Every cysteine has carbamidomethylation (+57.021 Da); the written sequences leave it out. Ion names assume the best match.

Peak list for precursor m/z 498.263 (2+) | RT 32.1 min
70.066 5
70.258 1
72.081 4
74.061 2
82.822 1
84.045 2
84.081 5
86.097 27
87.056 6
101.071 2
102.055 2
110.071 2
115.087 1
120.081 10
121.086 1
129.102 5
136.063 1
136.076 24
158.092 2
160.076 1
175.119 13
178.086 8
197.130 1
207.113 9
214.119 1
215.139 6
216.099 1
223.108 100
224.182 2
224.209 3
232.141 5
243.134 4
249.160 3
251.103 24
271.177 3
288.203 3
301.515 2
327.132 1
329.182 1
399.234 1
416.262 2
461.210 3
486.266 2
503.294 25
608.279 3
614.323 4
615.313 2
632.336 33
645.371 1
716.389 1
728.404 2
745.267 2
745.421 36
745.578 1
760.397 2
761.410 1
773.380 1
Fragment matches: 175.119 = y1, 288.203 = y2, 416.262 = y3, 503.294 = y4, 632.336 = y5, 745.421 = y6, 251.103 = b2, 158.092 = y1-17, 271.177 = y2-17, 399.234 = y3-17, 486.266 = y4-17, 614.323 = y5-18, 615.313 = y5-17, 223.108 = a2, 215.139 = int LE-28, 216.099 = int SQ, 243.134 = int LE, 329.182 = int SQL, 84.045 = imm E-18, 86.097 = imm L/I, 101.071 = imm Q, 102.055 = imm E, 136.076 = imm Y
Rank 1: SYLESQLR (0.99)
Modified residues: none
Calculated mass: 994.5084 Da
Share of listed intensity explained: 77%
Cleavages seen: 6 of 7
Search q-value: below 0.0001
Protein match: Cell wall synthesis protein Wag31 (OGH68_09060, A0ABY6I4E7)
Species: Streptomyces peucetius
Measured neutral mass: 994.511 Da
Order not fixed by the main ion series: S1-Y2

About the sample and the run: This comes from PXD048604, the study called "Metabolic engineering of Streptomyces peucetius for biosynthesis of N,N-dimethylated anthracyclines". The sample was taken from Streptomyces peucetius subsp. caesius. The digestion used trypsin. Fragmentation: HCD; instrument: Q Exactive HF.